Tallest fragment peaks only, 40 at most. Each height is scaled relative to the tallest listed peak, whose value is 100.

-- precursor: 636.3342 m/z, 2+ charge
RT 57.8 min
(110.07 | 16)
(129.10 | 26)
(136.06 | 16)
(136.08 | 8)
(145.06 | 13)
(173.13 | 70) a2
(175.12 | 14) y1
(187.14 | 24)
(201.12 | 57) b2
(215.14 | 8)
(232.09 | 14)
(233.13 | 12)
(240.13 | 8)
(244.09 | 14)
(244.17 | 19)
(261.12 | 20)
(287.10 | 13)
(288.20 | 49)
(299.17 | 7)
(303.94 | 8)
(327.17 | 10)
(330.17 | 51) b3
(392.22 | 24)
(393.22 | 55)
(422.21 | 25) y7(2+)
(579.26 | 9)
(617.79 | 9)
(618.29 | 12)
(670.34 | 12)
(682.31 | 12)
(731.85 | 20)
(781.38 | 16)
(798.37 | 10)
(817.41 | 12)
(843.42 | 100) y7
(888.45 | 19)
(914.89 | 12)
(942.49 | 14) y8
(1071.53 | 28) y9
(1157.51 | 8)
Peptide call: TVEVPEDEVVR
Estimated confidence: 90%
Next best: none close
Formula: C54H90N14O21; Calculated monoisotopic mass: 1270.6405 Da; Mass error: +10.5 ppm; Explained intensity: 41%; Bond coverage: 4 of 10; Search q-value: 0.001; Taxon: Mus musculus; Measured neutral mass: 1270.654 Da; Residues the ladder does not order: T1-V2, P5-V10
Likely interfering peptide: GNDVAFHFNPR, 2+, precursor 637.31. Ions: b3 287.10, y5 670.34, y6 817.41, y7 888.45

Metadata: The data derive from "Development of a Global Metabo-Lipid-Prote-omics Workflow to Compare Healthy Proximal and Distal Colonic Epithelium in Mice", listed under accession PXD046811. Biological source: Mus musculus. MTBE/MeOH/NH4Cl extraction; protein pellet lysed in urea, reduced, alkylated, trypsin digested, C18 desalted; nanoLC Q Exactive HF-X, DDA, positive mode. Recorded for this sample: genotype: wild type; health: healthy. The peptides come from proteins digested with trypsin. MS/MS on Q Exactive HF-X, fragmentation by HCD.